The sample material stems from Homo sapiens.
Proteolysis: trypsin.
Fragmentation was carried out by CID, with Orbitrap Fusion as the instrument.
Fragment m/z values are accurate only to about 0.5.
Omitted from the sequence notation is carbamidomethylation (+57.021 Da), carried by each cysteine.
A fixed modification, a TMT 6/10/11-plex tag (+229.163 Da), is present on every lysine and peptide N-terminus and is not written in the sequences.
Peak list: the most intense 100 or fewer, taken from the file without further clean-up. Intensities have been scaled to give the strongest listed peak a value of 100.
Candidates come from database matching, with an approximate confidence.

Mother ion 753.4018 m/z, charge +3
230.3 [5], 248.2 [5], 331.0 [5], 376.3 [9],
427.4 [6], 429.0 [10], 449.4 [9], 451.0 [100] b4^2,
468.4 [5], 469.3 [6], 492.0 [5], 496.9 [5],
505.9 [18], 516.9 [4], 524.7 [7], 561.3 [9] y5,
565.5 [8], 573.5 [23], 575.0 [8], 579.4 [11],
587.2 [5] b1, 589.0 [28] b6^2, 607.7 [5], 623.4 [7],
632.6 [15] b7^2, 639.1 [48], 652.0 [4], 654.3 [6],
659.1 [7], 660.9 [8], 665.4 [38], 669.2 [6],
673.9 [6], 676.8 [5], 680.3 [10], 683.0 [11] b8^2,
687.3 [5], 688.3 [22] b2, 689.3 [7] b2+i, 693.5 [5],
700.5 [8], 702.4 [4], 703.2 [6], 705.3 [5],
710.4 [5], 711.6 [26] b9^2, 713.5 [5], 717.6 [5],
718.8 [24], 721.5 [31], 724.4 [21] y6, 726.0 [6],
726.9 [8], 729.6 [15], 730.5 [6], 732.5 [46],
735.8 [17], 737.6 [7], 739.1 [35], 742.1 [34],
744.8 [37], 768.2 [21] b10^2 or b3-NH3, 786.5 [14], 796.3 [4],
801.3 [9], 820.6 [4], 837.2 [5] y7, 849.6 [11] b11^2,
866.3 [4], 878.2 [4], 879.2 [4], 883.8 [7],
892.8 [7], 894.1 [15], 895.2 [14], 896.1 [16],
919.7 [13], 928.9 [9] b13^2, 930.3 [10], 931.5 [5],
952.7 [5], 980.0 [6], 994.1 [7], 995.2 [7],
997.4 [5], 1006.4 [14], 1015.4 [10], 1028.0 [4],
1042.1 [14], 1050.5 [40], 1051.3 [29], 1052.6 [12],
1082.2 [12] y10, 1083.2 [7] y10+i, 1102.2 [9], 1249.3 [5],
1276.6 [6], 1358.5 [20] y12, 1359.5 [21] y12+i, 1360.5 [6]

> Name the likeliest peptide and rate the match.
{"KTPDFESTGLYSAMPR": "near certain, 99%"}